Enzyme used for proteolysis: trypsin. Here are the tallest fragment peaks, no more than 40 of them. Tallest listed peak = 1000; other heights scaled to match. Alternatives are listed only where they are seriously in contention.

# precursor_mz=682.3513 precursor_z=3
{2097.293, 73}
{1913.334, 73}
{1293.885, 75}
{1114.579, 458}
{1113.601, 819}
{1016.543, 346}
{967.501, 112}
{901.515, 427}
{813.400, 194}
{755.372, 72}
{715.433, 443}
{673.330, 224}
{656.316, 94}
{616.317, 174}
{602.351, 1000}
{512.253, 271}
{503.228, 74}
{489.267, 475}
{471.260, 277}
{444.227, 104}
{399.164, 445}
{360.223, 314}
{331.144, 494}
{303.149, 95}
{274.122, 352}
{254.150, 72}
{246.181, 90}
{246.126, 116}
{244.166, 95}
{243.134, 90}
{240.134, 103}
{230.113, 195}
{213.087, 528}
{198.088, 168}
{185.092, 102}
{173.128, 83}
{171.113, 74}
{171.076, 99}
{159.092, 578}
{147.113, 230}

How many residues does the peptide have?
Residues: 19.

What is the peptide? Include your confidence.
LC[+57.0215]GITAGASTPDWIIENVK (0.99)

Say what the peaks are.
y5 602.351, y9 1113.601, Imm-W 159.092, int(PD) 213.087, b3 331.144, y4 489.267, int(PDW) 399.164, y6 715.433, y7 901.515, b2 274.122, y8 1016.543, y3 360.223, y4-H2O 471.260, int(PDWI) 512.253, y1 147.113, b7 673.330, int(TAG) 230.113, b9-H2O 813.400, b6 616.317, a2 246.126, b4 444.227, int(PD-CO) 185.092, a3 303.149, int(IE) 243.134, y2 246.181, int(GI) 171.113

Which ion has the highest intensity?
The m/z 602.351 peak is y5, meaning the last 5 residues (IENVK), charge 1+.

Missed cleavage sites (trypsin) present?
Count: 0.

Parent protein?
4-hydroxy-3-methylbut-2-enyl diphosphate reductase (ispH, P65185, Helicobacter pylori), residues 250 to 268.